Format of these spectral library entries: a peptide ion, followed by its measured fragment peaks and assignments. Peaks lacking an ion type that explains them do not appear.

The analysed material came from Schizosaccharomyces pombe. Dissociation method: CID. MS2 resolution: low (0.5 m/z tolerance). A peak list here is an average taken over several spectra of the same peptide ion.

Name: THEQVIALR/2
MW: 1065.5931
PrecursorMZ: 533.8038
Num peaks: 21
175.10 4 y1
221.10 4 b2-H2O
239.10 36 b2
288.30 5 y2
359.20 15 y3
368.20 15 b3
472.30 22 y4
473.40 4 y4 isotope
483.40 31 y8++
571.40 13 y5
572.50 3 y5 isotope
595.30 10 b5
596.20 4 b5 isotope
682.50 3 y6-NH3
699.40 38 y6
700.50 12 y6 isotope
708.30 7 b6
779.40 5 b7
828.50 100 y7
829.50 33 y7 isotope
892.50 6 b8
How sure: confident, 99%

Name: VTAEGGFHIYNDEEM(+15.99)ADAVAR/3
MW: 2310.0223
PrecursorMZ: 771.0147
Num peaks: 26
246.20 9 y2
416.30 21 y4
531.30 34 y5
602.40 36 y6
603.50 10 y6 isotope
618.70 9 y11++ or y16+++
653.00 11 b12++
700.40 13 y12++
717.30 16 b13++
749.50 54 y7
855.60 20 b15++
878.40 23 y8
879.50 9 y8 isotope
882.10 10 b16-H2O++
891.20 15 b16++
912.40 11 b9
927.60 13 y16++
948.40 16 b17++
956.20 57 y17++
984.20 16 b18++
1007.50 10 y9
1020.70 26 y18++
1033.70 25 b19++
1056.20 100 y19++
1075.50 14 b10
1106.70 17 y20++
How sure: confident, 99%